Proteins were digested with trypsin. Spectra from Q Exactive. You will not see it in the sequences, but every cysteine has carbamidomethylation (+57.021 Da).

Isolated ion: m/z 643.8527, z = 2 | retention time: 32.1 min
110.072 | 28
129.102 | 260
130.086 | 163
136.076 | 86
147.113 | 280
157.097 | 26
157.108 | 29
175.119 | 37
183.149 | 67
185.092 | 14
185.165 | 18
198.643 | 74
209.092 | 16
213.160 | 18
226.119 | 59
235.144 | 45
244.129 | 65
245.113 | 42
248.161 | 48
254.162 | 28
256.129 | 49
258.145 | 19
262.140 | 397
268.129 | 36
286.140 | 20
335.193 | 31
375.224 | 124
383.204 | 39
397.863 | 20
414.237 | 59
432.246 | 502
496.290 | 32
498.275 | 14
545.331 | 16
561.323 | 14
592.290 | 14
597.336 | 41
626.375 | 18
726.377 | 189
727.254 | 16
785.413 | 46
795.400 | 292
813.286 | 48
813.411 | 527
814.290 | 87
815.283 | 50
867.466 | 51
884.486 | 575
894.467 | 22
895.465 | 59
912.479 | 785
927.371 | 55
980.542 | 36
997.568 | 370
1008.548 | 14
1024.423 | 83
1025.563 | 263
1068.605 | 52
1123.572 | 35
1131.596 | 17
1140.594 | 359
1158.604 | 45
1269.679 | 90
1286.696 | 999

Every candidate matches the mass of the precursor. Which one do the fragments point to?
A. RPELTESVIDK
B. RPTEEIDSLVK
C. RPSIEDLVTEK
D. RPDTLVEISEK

The answer is A.

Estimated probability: 99%
Fragment ions: parent (1286.696); b(8) (912.479); a(8) (884.486); b(7) (813.411); y(2) (262.140); a(9) (997.568); b(10) (1140.594); b(7)-H2O (795.400); y(1) (147.113); b(9) (1025.563); y(1)-H2O (129.102); b(6) (726.377); y(1)-NH3 (130.086); y(3) (375.224); y(2)-H2O (244.129); a(7) (785.413); y(2)-NH3 (245.113); b(5) (597.336); b(3) (383.204); b(10)-NH3 (1123.572); b(4) (496.290); b(2) (254.162); b(8)-H2O (894.467); internal VI-CO (185.165); internal VI (213.160); y(5) (561.323)